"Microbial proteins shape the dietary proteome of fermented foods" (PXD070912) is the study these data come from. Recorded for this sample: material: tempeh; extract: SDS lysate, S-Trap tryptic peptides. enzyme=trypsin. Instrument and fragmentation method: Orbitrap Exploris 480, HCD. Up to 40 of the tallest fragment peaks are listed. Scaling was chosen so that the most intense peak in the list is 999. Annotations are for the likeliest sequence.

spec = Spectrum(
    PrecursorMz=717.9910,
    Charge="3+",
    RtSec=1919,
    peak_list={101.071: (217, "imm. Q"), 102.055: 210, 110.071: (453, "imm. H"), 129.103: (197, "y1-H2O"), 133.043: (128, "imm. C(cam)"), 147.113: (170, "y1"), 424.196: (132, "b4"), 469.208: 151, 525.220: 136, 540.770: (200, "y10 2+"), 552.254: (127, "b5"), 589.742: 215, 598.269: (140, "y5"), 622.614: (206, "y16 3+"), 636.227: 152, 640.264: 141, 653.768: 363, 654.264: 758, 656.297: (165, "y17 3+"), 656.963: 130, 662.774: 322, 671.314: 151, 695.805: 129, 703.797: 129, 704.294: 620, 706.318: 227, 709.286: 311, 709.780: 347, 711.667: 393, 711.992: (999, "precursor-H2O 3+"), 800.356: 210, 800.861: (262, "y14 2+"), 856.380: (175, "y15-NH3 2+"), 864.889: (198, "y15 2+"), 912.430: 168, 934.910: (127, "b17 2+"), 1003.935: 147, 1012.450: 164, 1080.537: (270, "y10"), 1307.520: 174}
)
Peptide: ANTHQC[Carbamidomethyl]LSC[Carbamidomethyl]PAASRPGC[Carbamidomethyl]HK, 90%
Chemical formula: C85H138N32O28S3
Monoisotopic mass: 2150.9520 Da
Share of listed intensity explained: 42%
Order not fixed by the main ion series: A1-N2, C6-C9, P10-R14, P15-C17